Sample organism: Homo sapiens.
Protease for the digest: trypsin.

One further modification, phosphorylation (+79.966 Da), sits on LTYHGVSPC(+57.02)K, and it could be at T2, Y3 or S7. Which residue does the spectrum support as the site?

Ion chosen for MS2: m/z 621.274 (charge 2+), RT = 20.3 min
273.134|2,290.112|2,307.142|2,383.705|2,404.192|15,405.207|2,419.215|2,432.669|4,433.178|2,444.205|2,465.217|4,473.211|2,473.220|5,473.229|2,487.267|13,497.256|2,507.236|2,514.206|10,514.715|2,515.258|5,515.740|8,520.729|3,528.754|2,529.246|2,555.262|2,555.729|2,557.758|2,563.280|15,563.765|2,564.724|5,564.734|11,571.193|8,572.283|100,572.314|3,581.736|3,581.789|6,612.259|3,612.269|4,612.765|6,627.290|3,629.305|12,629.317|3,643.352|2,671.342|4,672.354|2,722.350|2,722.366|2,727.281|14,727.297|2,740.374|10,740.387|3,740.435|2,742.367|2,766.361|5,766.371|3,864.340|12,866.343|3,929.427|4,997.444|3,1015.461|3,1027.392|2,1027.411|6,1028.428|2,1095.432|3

The modification is located at S7, i.e. LTYHGVS(+79.97)PC(+57.02)K. There is a fit between y4 at 571.193, y6 at 727.281 and y7 at 864.340 and S7, and none between y4 at 571.193, y6 at 727.281 and y7 at 864.340 and Y3. The signal assigned to y8(2+) at 514.206, y6 at 727.281 and y7 at 864.340 is compatible with S7 and not with T2.

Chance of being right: 0.99
Fragment annotation:
y2-NH3: 290.112
y2: 307.142
y3: 404.192
b8-H3PO4(2+): 419.215
y7(2+): 432.669
y8-H3PO4(2+): 465.217
y4-H3PO4: 473.220
a4: 487.267
b4-H2O: 497.256
y8(2+): 514.206
b4: 515.258
y9-H3PO4(2+): 515.740
y9-H2O(2+): 555.729
y9(2+): 564.734
y4: 571.193
b5: 572.283
precursor-H2O(2+): 612.269
precursor-NH3(2+): 612.765
y6-H3PO4: 629.305
a6: 643.352
b6: 671.342
y6: 727.281
b7-H3PO4: 740.374
y7-H3PO4: 766.371
y7: 864.340
y8-H3PO4: 929.427
b9-H3PO4: 997.444
y8: 1027.411
b9: 1095.432